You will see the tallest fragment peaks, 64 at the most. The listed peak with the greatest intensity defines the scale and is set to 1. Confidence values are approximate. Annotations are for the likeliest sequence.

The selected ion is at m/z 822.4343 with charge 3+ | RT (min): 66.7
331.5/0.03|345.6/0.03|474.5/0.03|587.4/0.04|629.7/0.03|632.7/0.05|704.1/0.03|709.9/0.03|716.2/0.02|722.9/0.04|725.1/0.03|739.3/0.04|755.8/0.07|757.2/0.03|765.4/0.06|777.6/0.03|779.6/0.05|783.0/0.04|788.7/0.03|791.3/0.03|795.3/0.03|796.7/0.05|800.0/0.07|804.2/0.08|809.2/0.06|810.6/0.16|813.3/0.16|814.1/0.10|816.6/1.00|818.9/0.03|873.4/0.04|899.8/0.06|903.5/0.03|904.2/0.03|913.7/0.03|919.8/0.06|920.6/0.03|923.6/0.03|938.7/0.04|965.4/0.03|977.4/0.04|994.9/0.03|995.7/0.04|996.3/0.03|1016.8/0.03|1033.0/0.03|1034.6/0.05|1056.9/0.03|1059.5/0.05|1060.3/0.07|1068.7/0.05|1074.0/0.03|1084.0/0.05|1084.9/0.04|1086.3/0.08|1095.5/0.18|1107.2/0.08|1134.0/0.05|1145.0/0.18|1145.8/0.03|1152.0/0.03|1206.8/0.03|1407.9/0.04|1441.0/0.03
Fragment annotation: y3 = 331.5, y6 = 632.7, parent-18(3+) = 816.6, y9 = 919.8, y10 = 1033.0, y21(2+) = 1134.0
Matches: {"QAVVNNLEDAHELIDTAISTALK": "very high"}
Chemical formula: C106H177N29O38; Monoisotopic mass: 2464.2809 Da; Precursor error: +0.1 ppm; Share of listed intensity explained: 30%; Neutral mass: 2464.281 Da; Cleavage: one end was not made by the enzyme; Order taken from the database: Q1-A2, V3-L13, D15-A17, I18-T20, A21-K23

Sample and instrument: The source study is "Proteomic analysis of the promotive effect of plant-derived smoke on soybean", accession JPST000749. Experimental condition: organism: Glycine max (soybean). The protease here was trypsin. Run on LTQ Orbitrap. Fragments were measured at unit resolution, so match them within 0.5 m/z.